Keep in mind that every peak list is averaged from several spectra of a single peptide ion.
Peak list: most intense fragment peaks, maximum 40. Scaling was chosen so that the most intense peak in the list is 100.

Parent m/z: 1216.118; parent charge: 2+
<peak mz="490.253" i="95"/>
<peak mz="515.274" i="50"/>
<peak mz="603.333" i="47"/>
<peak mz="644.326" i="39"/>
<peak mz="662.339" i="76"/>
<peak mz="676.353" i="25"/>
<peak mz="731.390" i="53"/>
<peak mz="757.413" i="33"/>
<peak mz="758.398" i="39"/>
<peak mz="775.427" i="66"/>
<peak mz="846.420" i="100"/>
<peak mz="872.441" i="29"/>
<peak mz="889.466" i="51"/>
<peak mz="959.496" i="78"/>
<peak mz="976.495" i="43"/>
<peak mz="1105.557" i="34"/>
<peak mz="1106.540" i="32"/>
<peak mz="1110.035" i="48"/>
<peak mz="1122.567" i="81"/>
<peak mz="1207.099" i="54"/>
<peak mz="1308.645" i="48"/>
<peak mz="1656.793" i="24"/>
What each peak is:
- 490.253: y_5
- 603.333: y_6
- 731.390: y_7
- 846.420: y_8
- 959.496: y_9
- 1122.567: y_10
- 1308.645: y_11
- 1656.793: y_14
- 1110.035: y_19++
- 515.274: b_5
- 662.339: b_6
- 775.427: b_7
- 889.466: b_8
- 976.495: b_9
- 644.326: b_6-H2O
- 757.413: b_7-H2O
- 758.398: b_7-NH3
- 872.441: b_8-NH3
- 1105.557: b_10-H2O
- 1106.540: b_10-NH3
- 1207.099: parent-H2O++
Peptide: LVSNTFLNSFWYLDQLGQSAK
Estimated confidence: 0.99
Elemental formula: C113H167N27O33; Theoretical neutral mass: 2430.2220 Da; Residues whose order the peaks leave open: L1-V2, S3-T5, G17-K21

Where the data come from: The sample derives from Zea mays. The technique used to fragment the peptides was CID.